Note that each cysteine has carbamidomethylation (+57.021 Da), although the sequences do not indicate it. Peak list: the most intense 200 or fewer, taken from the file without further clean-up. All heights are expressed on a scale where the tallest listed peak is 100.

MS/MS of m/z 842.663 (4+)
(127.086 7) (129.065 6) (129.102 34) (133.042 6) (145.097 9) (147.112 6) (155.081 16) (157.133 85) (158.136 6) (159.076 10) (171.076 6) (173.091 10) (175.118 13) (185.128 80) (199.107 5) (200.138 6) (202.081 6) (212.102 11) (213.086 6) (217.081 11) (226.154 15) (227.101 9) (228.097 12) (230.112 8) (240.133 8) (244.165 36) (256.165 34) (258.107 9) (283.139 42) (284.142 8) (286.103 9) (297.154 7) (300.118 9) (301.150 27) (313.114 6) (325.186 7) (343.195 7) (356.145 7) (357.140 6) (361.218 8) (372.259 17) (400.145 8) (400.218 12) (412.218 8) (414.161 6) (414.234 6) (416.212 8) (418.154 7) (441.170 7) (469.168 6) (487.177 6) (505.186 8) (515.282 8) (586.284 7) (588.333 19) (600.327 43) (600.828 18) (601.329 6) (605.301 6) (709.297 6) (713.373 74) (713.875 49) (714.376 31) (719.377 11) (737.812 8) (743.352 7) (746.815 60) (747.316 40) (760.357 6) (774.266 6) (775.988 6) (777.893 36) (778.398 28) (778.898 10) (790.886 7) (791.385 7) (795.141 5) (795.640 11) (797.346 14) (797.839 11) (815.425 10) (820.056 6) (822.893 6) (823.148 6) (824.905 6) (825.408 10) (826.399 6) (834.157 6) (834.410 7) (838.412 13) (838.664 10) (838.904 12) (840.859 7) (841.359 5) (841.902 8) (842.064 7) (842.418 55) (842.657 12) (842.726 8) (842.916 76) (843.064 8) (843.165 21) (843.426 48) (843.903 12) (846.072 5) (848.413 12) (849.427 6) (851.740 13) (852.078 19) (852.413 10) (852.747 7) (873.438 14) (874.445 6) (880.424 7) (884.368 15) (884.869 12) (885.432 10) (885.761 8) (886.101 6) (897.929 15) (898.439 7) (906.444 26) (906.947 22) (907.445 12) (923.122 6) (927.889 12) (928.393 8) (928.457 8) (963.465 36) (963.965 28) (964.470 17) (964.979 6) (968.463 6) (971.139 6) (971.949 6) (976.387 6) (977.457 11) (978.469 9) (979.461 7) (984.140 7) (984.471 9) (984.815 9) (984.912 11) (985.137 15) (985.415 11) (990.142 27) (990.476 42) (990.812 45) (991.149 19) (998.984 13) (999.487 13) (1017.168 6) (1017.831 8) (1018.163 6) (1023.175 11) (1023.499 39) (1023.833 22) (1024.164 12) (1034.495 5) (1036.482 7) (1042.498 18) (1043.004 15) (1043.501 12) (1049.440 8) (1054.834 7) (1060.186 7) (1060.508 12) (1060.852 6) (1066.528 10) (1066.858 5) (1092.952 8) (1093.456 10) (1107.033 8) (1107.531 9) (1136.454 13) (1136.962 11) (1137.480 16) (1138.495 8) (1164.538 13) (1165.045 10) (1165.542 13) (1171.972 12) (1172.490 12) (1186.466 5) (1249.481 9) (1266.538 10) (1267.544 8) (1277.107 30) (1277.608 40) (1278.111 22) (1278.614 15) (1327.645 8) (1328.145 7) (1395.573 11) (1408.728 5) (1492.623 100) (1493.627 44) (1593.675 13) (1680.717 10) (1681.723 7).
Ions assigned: a2 at 145.097; b2-H2O at 155.081; b2 at 173.091; y1 at 175.118; b3-H2O at 283.139; b3-H2O+i at 284.142; PAQ internal at 297.154; b3 at 301.150; EEP internal at 356.145; y3 at 361.218; b4 at 400.218; VGEK internal at 414.234; GEKT internal at 416.212; b6 at 586.284; y11^2 at 600.327; y11^2+i at 600.828; y11^2+2i at 601.329; y13^2 at 713.373; y13^2+i at 713.875; y13^2+2i at 714.376; y14^2 at 777.893; y14^2+i at 778.398; y14^2+2i at 778.898; b8 at 815.425; y30^4 at 824.905; prec-NH3^4 at 838.412; prec-NH3^4+i at 838.664; prec^4 at 842.657; y23^3 at 851.740; y23^3+i at 852.078; y23^3+2i at 852.413; y23^3+3i at 852.747; y8 at 873.438; y8+i at 874.445; y24^3 at 885.432; y24^3+i at 885.761; y24^3+2i at 886.101; y16-NH3^2 at 897.929; y16^2 at 906.444; y16^2+i at 906.947; y16^2+2i at 907.445; y17^2 at 963.465; y17^2+i at 963.965; y17^2+2i at 964.470; y17^2+3i at 964.979; y26^3 at 971.139; b18^2 at 971.949; y27^3 at 990.142; y27^3+i at 990.476; y27^3+2i at 990.812; y27^3+3i at 991.149; y18^2 at 998.984; y18^2+i at 999.487; y19^2 at 1042.498; y19^2+i at 1043.004; y19^2+2i at 1043.501; y21^2 at 1164.538; y21^2+i at 1165.045; y21^2+2i at 1165.542; y23^2 at 1277.107; y23^2+i at 1277.608; y23^2+2i at 1278.111; y23^2+3i at 1278.614
ID: ATQVGEKTPKDESANQEEPEARVPAQSESVR
Assignment confidence: firm
Modifications: none
Intensity explained: 39%
Bonds covered: 19 of 30
Organism: Homo sapiens
Residues whose order the peaks leave open: P9-K10, D11-E12, Q16-E17, P19-E20, A21-V23, P24-E28, S29-V30
Likely co-fragmented peptide: ALASSENSSSTPEECEEMSEKPK (3+), giving y1 at 147.112; b2 at 185.128; y2 at 244.165; b3 at 256.165; b4 at 343.195; y3 at 372.259; y5 at 588.333; y6 at 719.377; y7 at 848.413; y8 at 977.457; y9 at 1137.480; y10 at 1266.538; y11 at 1395.573; y12 at 1492.623; y13 at 1593.675

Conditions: Sample species: Homo sapiens. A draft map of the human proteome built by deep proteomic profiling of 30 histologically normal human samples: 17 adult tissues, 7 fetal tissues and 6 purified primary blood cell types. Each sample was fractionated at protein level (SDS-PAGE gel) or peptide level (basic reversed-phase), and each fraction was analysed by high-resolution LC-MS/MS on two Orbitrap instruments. The sample: clinical group: histologically normal; time: fetal; material: liver; extract: basic reversed-phase peptide fractionation; method: basic reversed-phase fractionation, LTQ Orbitrap Elite; fraction: 01. The digesting enzyme was trypsin. Fragmentation technique: HCD.